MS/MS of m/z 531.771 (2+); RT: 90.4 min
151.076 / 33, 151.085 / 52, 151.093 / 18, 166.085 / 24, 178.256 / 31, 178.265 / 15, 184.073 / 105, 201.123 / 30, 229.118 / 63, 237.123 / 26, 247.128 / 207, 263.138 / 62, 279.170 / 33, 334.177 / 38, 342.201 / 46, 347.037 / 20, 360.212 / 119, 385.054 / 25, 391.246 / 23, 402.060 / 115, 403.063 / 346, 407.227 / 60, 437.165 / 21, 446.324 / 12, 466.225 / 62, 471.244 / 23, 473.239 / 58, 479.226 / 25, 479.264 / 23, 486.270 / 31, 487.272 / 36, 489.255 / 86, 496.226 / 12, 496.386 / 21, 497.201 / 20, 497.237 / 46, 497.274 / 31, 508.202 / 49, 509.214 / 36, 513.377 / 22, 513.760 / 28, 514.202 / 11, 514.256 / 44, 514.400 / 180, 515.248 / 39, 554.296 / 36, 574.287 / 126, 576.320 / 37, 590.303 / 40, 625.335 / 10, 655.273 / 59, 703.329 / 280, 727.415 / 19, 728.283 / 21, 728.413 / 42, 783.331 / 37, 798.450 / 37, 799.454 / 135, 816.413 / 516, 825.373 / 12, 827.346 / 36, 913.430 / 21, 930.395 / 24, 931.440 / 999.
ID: LPDFTELDL
Confidence: confident
Formula: C49H75N9O17 | Calculated monoisotopic mass: 1061.5281 Da | Share of listed intensity explained: 53% | Backbone bonds with an ion: 5 of 8 | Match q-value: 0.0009 | Protein: MHC class II regulatory factor RFX1 (RFX1, P22670) | Measured neutral mass: 1061.527 Da
Fragment matches: 247.128 -> y2; 360.212 -> y3; 489.255 -> y4; 590.303 -> y5; 473.239 -> b4; 574.287 -> b5; 703.329 -> b6; 816.413 -> b7; 931.440 -> b8; 229.118 -> y2-H2O; 342.201 -> y3-H2O; 471.244 -> y4-H2O; 913.430 -> b8-H2O
Another precursor seems to contribute: SYADAFQFL (2+, m/z 531.25): 279.170 -> y2; 407.227 -> y3; 437.165 -> b4; 508.202 -> b5; 554.296 -> y4; 625.335 -> y5; 655.273 -> b6; 783.331 -> b7; 930.395 -> b8

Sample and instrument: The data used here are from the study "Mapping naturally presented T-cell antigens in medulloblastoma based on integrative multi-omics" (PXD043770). Source organism: Homo sapiens. Sample conditions: material: brain tumor tissue; clinical group: medulloblastoma; extract: HLA class I immunoprecipitation (W6/32). Data were acquired on peptides that had not been treated with a protease. Instrument: Orbitrap Fusion Lumos (fragmentation by CID).